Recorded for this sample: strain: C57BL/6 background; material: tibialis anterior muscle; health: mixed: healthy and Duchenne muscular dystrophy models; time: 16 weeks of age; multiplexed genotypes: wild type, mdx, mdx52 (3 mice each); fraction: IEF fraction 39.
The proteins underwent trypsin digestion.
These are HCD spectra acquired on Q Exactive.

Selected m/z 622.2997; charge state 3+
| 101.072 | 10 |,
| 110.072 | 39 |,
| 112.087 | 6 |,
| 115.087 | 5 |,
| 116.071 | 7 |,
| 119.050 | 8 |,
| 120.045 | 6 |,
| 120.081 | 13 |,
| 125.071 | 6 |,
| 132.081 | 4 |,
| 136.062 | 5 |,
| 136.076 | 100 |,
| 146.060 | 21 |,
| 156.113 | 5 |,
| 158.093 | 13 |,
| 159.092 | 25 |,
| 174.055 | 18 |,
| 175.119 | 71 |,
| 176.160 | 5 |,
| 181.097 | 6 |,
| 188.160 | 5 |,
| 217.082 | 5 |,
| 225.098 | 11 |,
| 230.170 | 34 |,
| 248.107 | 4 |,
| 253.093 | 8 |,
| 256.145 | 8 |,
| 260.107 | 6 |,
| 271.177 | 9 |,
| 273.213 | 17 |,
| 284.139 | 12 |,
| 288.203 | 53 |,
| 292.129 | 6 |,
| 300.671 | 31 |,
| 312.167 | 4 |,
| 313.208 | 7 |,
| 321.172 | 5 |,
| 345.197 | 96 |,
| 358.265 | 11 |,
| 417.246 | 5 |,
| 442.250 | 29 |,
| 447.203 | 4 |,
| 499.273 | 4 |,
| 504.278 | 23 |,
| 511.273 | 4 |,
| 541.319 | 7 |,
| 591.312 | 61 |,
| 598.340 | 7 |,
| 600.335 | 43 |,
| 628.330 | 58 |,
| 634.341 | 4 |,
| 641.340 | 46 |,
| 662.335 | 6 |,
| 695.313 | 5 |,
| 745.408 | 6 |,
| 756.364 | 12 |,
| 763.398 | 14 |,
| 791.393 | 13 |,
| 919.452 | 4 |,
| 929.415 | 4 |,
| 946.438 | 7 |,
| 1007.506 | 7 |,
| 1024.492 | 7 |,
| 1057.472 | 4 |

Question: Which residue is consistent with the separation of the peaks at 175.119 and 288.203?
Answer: A residue mass of 113.084, that of leucine or isoleucine (L/I), matches the observed gap of 113.084.

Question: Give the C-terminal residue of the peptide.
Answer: Arginine (R)

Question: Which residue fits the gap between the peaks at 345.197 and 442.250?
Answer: The two peaks differ by 97.053; this matches proline (P), residue mass 97.053.

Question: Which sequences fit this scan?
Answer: {"[TMT6plex]-DPWYQW[Trp->Kynurenin]DHSELR": "fairly high"}

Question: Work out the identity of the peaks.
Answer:
101.072	immonium Q
110.072	immonium H
112.087	immonium R-NH3
136.076	immonium Y
158.093	y1-NH3
159.092	immonium W
175.119	y1
217.082	internal SE
225.098	internal HS
230.170	cleaved tag
253.093	internal DH
256.145	internal PW-CO
271.177	y2-NH3
284.139	internal PW
288.203	y2
292.129	internal YQ
312.167	y5-H2O²⁺
321.172	y5²⁺
345.197	b1
417.246	y3
442.250	b2
447.203	internal PWY
504.278	y4
600.335	a3
628.330	b3
641.340	y5
756.364	y6
763.398	a4
791.393	b4
919.452	b5
929.415	y7-NH3
946.438	y7
1057.472	y8-NH3

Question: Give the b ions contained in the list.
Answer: b1, b2, b3, b4 and b5.

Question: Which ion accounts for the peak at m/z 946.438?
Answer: Ion: y7. m/z: 946.438. Corresponds to the last 7 residues (WDHSELR), charge 1+.